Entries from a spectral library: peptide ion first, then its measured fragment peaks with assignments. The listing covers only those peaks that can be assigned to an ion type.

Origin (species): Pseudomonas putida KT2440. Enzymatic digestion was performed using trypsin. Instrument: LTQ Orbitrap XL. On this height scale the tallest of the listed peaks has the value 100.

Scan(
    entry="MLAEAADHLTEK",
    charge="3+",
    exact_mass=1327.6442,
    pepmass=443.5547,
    mz=[102.055, 104.053, 129.102, 130.085, 147.113, 157.133, 173.092, 185.128, 201.086, 217.136, 245.131, 272.123, 377.201, 407.205, 498.243, 507.248, 542.764, 627.346, 742.381, 813.405, 884.440],
    rel=[8, 54, 17, 8, 14, 9, 33, 8, 38, 100, 12, 6, 5, 5, 22, 2, 18, 10, 8, 14, 25],
    label=["E immonium", "M immonium", "y1-H2O", "y1-NH3", "y1", "internal LA-CO", "internal AE-CO", "internal LA", "internal AE", "a2", "b2", "internal AEA", "y3", "y7++", "b5-H2O", "y9++", "y10++", "y5", "y6", "y7", "y8"]
)
Estimated probability: 99%

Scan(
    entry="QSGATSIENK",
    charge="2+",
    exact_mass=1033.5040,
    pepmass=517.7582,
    mz=[84.045, 84.081, 86.097, 101.071, 129.102, 130.086, 147.112, 261.156, 326.148, 390.206, 508.753, 590.313, 691.365, 819.406],
    rel=[51, 14, 20, 29, 74, 5, 23, 31, 5, 53, 100, 22, 19, 6],
    label=["E-H2O immonium", "K-NH3 immonium", "L/I immonium", "a1", "y1-H2O", "y1-NH3", "y1", "y2", "b4-H2O", "y3", "p-H2O++", "y5", "y6", "y8"]
)
Estimated probability: 99%